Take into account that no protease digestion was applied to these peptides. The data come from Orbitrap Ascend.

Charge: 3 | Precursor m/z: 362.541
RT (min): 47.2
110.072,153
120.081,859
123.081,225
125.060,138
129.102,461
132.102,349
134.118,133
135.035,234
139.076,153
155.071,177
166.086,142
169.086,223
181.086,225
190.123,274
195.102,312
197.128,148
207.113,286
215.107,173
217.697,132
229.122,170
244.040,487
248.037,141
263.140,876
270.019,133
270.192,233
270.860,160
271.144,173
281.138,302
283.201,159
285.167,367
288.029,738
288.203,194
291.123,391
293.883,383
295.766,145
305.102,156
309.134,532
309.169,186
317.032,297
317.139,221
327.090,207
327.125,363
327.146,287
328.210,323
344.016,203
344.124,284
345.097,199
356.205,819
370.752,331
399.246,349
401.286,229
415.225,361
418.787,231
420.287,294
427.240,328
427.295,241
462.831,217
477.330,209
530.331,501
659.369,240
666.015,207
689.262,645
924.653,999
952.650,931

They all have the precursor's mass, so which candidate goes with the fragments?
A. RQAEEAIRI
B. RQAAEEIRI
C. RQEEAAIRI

Answer: B (RQAAEEIRI).

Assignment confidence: 99%
Fragment matches:
* 356.21 = b3+
* 530.33 = y4+
* 285.17 = b2+
* 399.25 = a4+
* 132.10 = y1+
* 427.24 = b4+
* 328.21 = a3+
* 659.37 = y5+
* 270.19 = y2-H2O+
* 401.29 = y3+
* 288.20 = y2+